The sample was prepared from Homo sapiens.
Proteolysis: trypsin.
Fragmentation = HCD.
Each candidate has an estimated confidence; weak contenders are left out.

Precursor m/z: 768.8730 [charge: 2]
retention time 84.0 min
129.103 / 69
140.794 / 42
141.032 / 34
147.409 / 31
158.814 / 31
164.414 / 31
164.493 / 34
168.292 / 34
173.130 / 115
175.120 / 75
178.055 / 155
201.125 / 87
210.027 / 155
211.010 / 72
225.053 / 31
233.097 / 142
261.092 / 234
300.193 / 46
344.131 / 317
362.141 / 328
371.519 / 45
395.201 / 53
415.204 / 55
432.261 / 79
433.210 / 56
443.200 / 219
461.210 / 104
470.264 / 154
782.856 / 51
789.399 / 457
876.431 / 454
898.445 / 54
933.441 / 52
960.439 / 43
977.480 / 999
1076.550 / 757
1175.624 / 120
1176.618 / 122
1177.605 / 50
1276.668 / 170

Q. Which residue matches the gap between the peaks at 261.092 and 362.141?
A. The gap comes to 101.049. The residue that fits is threonine (T), residue mass 101.048.

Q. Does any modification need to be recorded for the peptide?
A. No, there is none to report.

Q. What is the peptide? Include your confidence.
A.
1. METVVTSPMEGTVR [0.99]

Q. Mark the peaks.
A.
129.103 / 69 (?)
140.794 / 42 (?)
141.032 / 34 (?)
147.409 / 31 (?)
158.814 / 31 (?)
164.414 / 31 (?)
164.493 / 34 (?)
168.292 / 34 (?)
173.130 / 115 (internal-TV-CO)
175.120 / 75 (y1)
178.055 / 155 (?)
201.125 / 87 (internal-TV)
210.027 / 155 (?)
211.010 / 72 (?)
225.053 / 31 (?)
233.097 / 142 (a2)
261.092 / 234 (b2)
300.193 / 46 (internal-TVV)
344.131 / 317 (b3-H2O)
362.141 / 328 (b3)
371.519 / 45 (?)
395.201 / 53 (y7^2+)
415.204 / 55 (?)
432.261 / 79 (y4)
433.210 / 56 (?)
443.200 / 219 (b4-H2O)
461.210 / 104 (b4)
470.264 / 154 (?)
782.856 / 51 (?)
789.399 / 457 (y7)
876.431 / 454 (y8)
898.445 / 54 (?)
933.441 / 52 (?)
960.439 / 43 (?)
977.480 / 999 (y9)
1076.550 / 757 (y10)
1175.624 / 120 (y11)
1176.618 / 122 (y11 isotope)
1177.605 / 50 (?)
1276.668 / 170 (y12)

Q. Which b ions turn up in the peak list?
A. b2, b3 and b4.

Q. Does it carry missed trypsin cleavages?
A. It has none.

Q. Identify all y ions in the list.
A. y1, y4, y7, y8, y9, y10, y11 and y12.